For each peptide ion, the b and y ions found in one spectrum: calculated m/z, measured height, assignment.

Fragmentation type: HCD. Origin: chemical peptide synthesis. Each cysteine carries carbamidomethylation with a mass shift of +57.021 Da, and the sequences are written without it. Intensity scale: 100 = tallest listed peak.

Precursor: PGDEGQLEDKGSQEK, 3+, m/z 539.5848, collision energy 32
[147.11, 30] = y1;[155.08, 17] = b2;[270.11, 17] = b3;[276.16, 7] = y2;[338.68, 10] = y6^2;[396.20, 14] = y7^2;[399.15, 18] = b4;[456.17, 5] = b5;[517.26, 17] = y9^2;[548.27, 49] = y5;
[584.23, 23] = b6;[609.80, 24] = y11^2;[674.32, 23] = y12^2;[676.36, 14] = y6;[697.32, 9] = b7;[731.84, 24] = y13^2;[760.35, 100] = y14^2;[791.39, 28] = y7;[920.43, 26] = y8;[1033.52, 23] = y9

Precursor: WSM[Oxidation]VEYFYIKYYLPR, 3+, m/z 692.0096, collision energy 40
[175.12, 66] = y1;[272.17, 100] = y2;[274.12, 5] = b2;[385.26, 16] = y3;[420.24, 5] = y6^2;[421.15, 5] = b3;[476.78, 3] = y7^2;[548.32, 35] = y4;[558.32, 4] = y8^2;[711.38, 84] = y5;
[713.38, 7] = y10^2;[777.90, 3] = y11^2;[827.44, 3] = y12^2;[839.48, 73] = y6;[952.56, 37] = y7;[1115.62, 30] = y8;[1262.69, 21] = y9;[1425.76, 14] = y10;[1554.80, 9] = y11;[1653.87, 3] = y12

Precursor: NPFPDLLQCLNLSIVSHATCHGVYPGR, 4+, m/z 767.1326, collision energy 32
[175.12, 14] = y1;[212.10, 23] = b2;[329.19, 52] = y3;[359.17, 43] = b3;[393.21, 5] = y7^2;[447.88, 6] = y12^3;[492.26, 30] = y4;[547.60, 5] = y15^3;[559.26, 9] = y10^2;[571.25, 6] = b5;
[591.32, 10] = y5;[623.31, 4] = y17^3;[627.79, 29] = y11^2;[648.35, 35] = y6;[671.31, 56] = y12^2;[684.34, 26] = b6;[720.84, 63] = y13^2;[757.04, 4] = y20^3;[777.39, 38] = y14^2;[785.41, 22] = y7;
[797.42, 24] = b7;[820.90, 100] = y15^2;[877.44, 40] = y16^2;[903.12, 18] = y24^3;[925.48, 31] = b8;[934.47, 57] = y17^2;[945.44, 13] = y8;[952.14, 5] = y25^3;[991.01, 23] = y18^2;[1046.48, 29] = y9;
[1071.02, 29] = y19^2;[1085.51, 16] = b9;[1117.52, 34] = y10;[1135.05, 15] = y20^2;[1191.59, 7] = y21^2;[1198.59, 8] = b10;[1254.58, 14] = y11;[1341.61, 24] = y12;[1440.68, 9] = y13

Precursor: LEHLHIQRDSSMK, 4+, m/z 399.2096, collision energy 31
[147.11, 63] = y1;[243.13, 12] = b2;[278.15, 12] = y2;[315.67, 7] = b5^2;[362.18, 19] = y6^2;[365.19, 4] = y3;[367.85, 9] = y9^3;[380.19, 34] = b3;[381.54, 3] = b9^3;[405.55, 5] = y10^3;
[410.55, 4] = b10^3;[426.21, 19] = y7^2;[439.56, 2] = b11^3;[451.23, 82] = y11^3;[452.22, 19] = y4;[482.75, 40] = y8^2;[483.24, 21] = b12^3;[493.28, 9] = b4;[494.25, 33] = y12^3;[551.28, 100] = y9^2;
[567.24, 4] = y5;[571.81, 3] = b9^2;[607.82, 60] = y10^2;[615.32, 6] = b10^2;[630.34, 10] = b5;[658.84, 8] = b11^2;[676.35, 3] = y11^2;[851.40, 13] = y7;[964.49, 15] = y8

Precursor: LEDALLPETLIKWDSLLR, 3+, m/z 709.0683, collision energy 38
[175.12, 49] = y1;[243.13, 36] = b2;[358.16, 54] = b3;[429.20, 19] = b4;[488.32, 46] = y4;[603.35, 26] = y5;[735.92, 96] = y12^2;[789.43, 57] = y6;[792.46, 23] = y13^2;[917.52, 65] = y7;
[1030.60, 56] = y8;[1143.69, 23] = y9;[1244.74, 26] = y10;[1470.83, 100] = y12

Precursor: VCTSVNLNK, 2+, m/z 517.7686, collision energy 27
[147.11, 5] = y1;[260.11, 68] = b2;[261.16, 12] = y2;[294.18, 1] = y5^2;[337.70, 1] = y6^2;[361.15, 6] = b3;[374.24, 5] = y3;[388.22, 1] = y7^2;[448.19, 2] = b4;[468.23, 45] = y8^2;
[488.28, 14] = y4;[547.25, 1] = b5;[587.35, 8] = y5;[661.30, 1] = b6;[674.38, 27] = y6;[774.38, 1] = b7;[775.43, 100] = y7;[888.42, 1] = b8;[935.46, 20] = y8

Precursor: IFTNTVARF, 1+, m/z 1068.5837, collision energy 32
[261.16, 23] = b2;[322.19, 20] = y2;[362.21, 20] = b3;[393.22, 30] = y3;[492.29, 21] = y4;[577.30, 41] = b5;[593.34, 16] = y5;[676.37, 25] = b6;[903.50, 100] = b8

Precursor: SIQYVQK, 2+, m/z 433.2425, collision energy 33
[147.11, 100] = y1;[201.12, 63] = b2;[269.16, 16] = y4^2;[275.17, 60] = y2;[329.18, 20] = b3;[374.24, 48] = y3;[537.30, 55] = y4;[665.36, 99] = y5

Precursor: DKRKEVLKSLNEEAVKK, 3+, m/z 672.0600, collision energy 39
[147.11, 100] = y1;[244.13, 6] = b2;[275.21, 44] = y2;[374.28, 11] = y3;[378.72, 10] = b6^2;[400.23, 12] = b3;[435.26, 11] = b7^2;[445.31, 15] = y4;[499.31, 7] = b8^2;[528.33, 7] = b4;
[573.33, 8] = y10^2;[574.36, 8] = y5;[657.37, 25] = b5;[756.44, 26] = b6;[817.44, 12] = y7;[869.52, 22] = b7;[997.62, 7] = b8;[1017.56, 17] = y9

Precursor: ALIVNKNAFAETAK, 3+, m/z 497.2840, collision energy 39
[147.11, 100] = y1;[185.13, 86] = b2;[218.15, 38] = y2;[298.21, 13] = b3;[319.20, 51] = y3;[448.24, 26] = y4;[486.29, 16] = b9^2;[490.26, 22] = y9^2;[519.28, 57] = y5;[547.29, 24] = y10^2;
[596.82, 8] = y11^2;[653.36, 6] = y12^2;[666.35, 41] = y6;[737.38, 39] = y7;[851.43, 51] = y8;[979.52, 14] = y9;[1093.56, 13] = y10